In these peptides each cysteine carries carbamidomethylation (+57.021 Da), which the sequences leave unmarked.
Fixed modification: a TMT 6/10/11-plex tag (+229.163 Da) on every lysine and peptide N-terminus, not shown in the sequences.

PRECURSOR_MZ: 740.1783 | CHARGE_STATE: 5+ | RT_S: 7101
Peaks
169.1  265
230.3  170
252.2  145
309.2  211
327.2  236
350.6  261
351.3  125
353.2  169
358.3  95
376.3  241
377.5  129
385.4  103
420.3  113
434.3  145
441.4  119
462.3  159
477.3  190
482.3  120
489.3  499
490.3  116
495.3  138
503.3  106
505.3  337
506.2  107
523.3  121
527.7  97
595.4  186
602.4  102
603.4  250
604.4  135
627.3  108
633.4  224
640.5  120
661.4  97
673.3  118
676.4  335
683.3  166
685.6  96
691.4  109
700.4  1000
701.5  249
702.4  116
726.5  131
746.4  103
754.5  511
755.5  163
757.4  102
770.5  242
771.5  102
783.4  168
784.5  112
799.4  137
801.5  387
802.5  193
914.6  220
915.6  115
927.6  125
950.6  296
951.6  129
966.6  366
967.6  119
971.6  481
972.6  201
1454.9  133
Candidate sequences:
1. GAM[Oxidation]PPAPVPAGTPAPPGPATMMPDGTLGLTPPTTER: tentative
2. GAMPPAPVPAGTPAPPGPATMM[Oxidation]PDGTLGLTPPTTER: speculative
3. GAMPPAPVPAGTPAPPGPATM[Oxidation]MPDGTLGLTPPTTER: speculative
Same sequence; the site is what is uncertain.
Source protein: Non-POU domain-containing octamer-binding protein (NONO, Q15233)
Residues: 399-434
Organism: Homo sapiens
Explained peaks for the first candidate:
  358.3 b2
  477.3 a3
  489.3 y4-17
  490.3 y4-17 13C
  505.3 b3
  602.4 b4
  603.4 y5
  700.4 y6
  701.5 y6 13C
  770.5 b6
  771.5 b6 13C
  801.5 y7
  802.5 y7 13C
  914.6 y8
  915.6 y8 13C
  966.6 b8
  967.6 b8 13C
  971.6 y9
  972.6 y9 13C
  1454.9 y14

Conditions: Sample: Homo sapiens. Digest: trypsin. The mass spectrometer used was Orbitrap Fusion, with HCD as the fragmentation method. The fragment scans are low resolution (about ±0.5 m/z).